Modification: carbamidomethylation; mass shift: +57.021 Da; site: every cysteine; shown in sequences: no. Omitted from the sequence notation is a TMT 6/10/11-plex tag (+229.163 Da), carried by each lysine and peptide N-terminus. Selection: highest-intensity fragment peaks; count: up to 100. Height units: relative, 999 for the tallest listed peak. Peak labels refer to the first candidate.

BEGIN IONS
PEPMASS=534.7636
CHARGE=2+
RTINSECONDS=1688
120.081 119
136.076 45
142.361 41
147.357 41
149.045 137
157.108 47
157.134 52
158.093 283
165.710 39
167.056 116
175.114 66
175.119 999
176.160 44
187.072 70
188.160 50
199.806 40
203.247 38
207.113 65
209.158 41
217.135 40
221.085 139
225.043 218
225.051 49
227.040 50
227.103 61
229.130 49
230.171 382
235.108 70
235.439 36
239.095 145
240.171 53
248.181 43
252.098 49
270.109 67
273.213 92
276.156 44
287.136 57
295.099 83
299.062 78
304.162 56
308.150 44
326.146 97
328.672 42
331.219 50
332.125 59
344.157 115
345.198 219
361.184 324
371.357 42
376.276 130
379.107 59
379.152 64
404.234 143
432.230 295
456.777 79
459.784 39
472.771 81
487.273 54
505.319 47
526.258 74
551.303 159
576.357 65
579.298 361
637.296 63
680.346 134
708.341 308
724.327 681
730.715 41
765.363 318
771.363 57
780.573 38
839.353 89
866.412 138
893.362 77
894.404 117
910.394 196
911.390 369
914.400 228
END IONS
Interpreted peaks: {"175.119": "y1+ +R", "304.162": "y2+ +E", "361.184": "y3+ +G", "637.296": "y5+ +FE", "724.327": "y6+ +S", "345.198": "b1+ +D", "432.230": "b2+ +S", "579.298": "b3+ +F", "708.341": "b4+ +E", "765.363": "b5+ +G", "894.404": "b6+ +E", "157.108": "y1-H2O+", "158.093": "y1-NH3+", "287.136": "y2-NH3+", "344.157": "y3-NH3+", "404.234": "a2+", "551.303": "a3+", "680.346": "a4+", "866.412": "a6+", "187.072": "int. EG", "207.113": "int. SF-CO", "235.108": "int. SF", "120.081": "immonium F", "230.171": "intact tag"}
Likeliest peptide: DSFEGER
Reliability: secure
PTMs: only the fixed ones
Theoretical neutral mass: 1067.5086 Da
Error: +3.7 ppm
Matched intensity: 57%
Protein: Leucine zipper putative tumor suppressor 2 (Lzts2, Q91YU6)
Protein positions: 596-602
Species: Mus musculus
Neutral mass: 1067.513 Da
Residues whose order the peaks leave open: none

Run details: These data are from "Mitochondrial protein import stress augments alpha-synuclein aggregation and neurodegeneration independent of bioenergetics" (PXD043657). Sample species: Mus musculus. Sample conditions: material: spinal cord, Triton X-100 insoluble fraction; extract: 0.5% Triton X-100 insoluble fraction. Digest: trypsin. Spectra from Orbitrap Fusion Lumos.